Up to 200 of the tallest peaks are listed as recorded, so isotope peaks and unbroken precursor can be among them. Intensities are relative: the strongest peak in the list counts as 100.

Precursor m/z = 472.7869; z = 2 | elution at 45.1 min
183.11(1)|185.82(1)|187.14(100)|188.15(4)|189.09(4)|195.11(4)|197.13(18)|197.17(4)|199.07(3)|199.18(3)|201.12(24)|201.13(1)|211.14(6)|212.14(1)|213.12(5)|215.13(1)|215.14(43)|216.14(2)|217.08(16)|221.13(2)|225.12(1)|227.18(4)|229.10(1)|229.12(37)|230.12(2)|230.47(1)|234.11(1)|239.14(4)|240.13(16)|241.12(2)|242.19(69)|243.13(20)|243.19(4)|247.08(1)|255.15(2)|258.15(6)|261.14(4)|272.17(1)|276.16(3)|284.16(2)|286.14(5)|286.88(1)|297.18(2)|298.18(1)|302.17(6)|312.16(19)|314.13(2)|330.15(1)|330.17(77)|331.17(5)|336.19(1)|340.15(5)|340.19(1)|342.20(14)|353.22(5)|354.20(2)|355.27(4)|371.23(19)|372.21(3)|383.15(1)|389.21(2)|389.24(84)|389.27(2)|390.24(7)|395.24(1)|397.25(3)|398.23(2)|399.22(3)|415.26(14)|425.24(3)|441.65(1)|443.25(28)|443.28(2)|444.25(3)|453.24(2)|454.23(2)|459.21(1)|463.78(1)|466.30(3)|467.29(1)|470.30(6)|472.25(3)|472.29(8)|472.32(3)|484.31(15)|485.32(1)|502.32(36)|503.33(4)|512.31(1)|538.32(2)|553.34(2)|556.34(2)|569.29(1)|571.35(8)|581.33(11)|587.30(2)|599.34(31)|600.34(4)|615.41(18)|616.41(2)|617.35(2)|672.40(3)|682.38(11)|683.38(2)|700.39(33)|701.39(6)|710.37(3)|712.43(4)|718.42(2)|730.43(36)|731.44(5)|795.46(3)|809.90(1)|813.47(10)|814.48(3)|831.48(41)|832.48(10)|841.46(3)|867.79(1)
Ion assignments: 261.14 [y2] | 389.24 [y3] | 502.32 [y4] | 615.41 [y5] | 730.43 [y6] | 831.48 [y7] | 215.14 [b2] | 330.17 [b3] | 443.25 [b4] | 556.34 [b5] | 813.47 [b7] | 243.13 [y2-H2O] | 371.23 [y3-H2O] | 372.21 [y3-NH3] | 484.31 [y4-H2O] | 712.43 [y6-H2O] | 197.13 [b2-H2O] | 312.16 [b3-H2O] | 425.24 [b4-H2O] | 538.32 [b5-H2O] | 795.46 [b7-H2O] | 398.23 [b7-H2O²⁺] | 187.14 [a2] | 302.17 [a3] | 415.26 [a4] | 463.78 [parent-H2O²⁺] | 189.09 [int(TD-CO)] | 199.07 [int(TD-H2O)] | 199.18 [int(IL-CO)] | 201.12 [int(DI-CO)] | 217.08 [int(TD)] | 227.18 [int(IL)] | 229.12 [int(DI)] | 240.13 [int(KE-H2O)] | 242.19 [int(LK)] | 258.15 [int(KE)] | 342.20 [int(DIL)] | 355.27 [int(ILK)] | 470.30 [int(DILK)] | 188.15 [a2 M+1] | 216.14 [b2 M+1] | 230.12 [int(DI) M+1] | 243.19 [int(LK) M+1] | 331.17 [b3 M+1] | 390.24 [y3 M+1] | 444.25 [b4 M+1] | 485.32 [y4-H2O M+1] | 503.33 [y4 M+1] | 616.41 [y5 M+1] | 731.44 [y6 M+1] | 814.48 [b7 M+1] | 832.48 [y7 M+1]
Shortlist:
  ITDILKEL, probability 0.99
Molecular formula: C43H77N9O14 | Theoretical neutral mass: 943.5590 Da | Precursor error: +0.3 ppm | Share of listed intensity explained: 79% | Bond coverage: 7 of 7 | From protein: Alpha oxoglutarate ferredoxin oxidoreductase, alpha subunit (CT0163, Q8KG07) | Neutral mass: 943.559 Da | Order not fixed by the main ion series: none

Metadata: The origin of the sample is Chlorobaculum tepidum TLS. Experimental condition: material: extracellular sulfur globules; time: 40 hours post incubation. Digestion was done with trypsin. Fragmentation was carried out by HCD.